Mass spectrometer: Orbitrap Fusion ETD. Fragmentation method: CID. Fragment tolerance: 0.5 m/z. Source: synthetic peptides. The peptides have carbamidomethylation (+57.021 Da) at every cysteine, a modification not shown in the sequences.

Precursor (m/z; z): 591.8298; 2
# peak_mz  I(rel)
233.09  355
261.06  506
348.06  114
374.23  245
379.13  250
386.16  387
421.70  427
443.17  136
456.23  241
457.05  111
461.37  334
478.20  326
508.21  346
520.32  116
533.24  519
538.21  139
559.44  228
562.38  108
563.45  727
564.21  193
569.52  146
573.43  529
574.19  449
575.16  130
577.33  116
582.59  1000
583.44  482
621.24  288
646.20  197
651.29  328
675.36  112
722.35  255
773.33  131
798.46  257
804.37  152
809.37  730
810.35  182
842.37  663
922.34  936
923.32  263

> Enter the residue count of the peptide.
Length: 10 residues.

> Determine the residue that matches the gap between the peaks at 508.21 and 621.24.
Taking the difference yields 113.03, in agreement with leucine or isoleucine (L/I), residue mass 113.08.

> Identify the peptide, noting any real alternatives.
FLLSTLEGFR 0.99

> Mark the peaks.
{"233.09": "a2+", "261.06": "b2+", "374.23": "b3+", "379.13": "y3+", "443.17": "b4-H2O+", "461.37": "b4+", "508.21": "y4+", "562.38": "b5+", "582.59": "parent-H2O++", "621.24": "y5+", "675.36": "b6+", "722.35": "y6+", "804.37": "b7+", "809.37": "y7+", "810.35": "y7+ iso1", "922.34": "y8+", "923.32": "y8+ iso1"}

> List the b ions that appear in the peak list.
b2, b3, b4, b5, b6 and b7.

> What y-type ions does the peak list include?
y3, y4, y5, y6, y7 and y8.